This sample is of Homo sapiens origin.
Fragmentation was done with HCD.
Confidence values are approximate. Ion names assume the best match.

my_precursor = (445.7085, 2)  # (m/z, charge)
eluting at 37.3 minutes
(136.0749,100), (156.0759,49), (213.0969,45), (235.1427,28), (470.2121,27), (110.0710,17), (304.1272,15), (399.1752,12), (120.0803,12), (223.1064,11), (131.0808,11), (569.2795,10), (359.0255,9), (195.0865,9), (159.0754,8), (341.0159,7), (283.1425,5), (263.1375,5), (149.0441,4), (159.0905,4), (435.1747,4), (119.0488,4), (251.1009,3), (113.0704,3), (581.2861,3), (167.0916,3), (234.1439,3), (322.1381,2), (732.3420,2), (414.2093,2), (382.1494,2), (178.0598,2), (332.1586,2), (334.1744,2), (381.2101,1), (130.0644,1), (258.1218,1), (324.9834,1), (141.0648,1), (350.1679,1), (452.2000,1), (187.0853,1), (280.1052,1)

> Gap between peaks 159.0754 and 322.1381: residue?
The separation is 163.0627, consistent with tyrosine (Y) at residue mass 163.0633.

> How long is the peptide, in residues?
8 residues long.

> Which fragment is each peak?
immonium H 110.0710, a2 131.0808, immonium Y 136.0749, b2-H2O 141.0648, y1 156.0759, b2 159.0754, immonium W 159.0905, y2-H2O 195.0865, y2 213.0969, int. SY-CO 223.1064, int. YV-CO 235.1427, int. SY 251.1009, int. AW 258.1218, int. YV 263.1375, b3-H2O 304.1272, b3 322.1381, int. SYV-H2O 332.1586, int. YVA 334.1744, int. SYV 350.1679, y3 399.1752, int. VAWG 414.2093, y4-H2O 452.2000, y4 470.2121, y5 569.2795, y6 732.3420

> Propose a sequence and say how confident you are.
ASYVAWGH
ID confidence: high, 99%

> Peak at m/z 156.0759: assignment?
The signal at m/z 156.0759 corresponds to y1, namely the last residue (H), charge 1+.

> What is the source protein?
Omega-amidase NIT2 (NIT2, Q9NQR4), residues 214 to 221.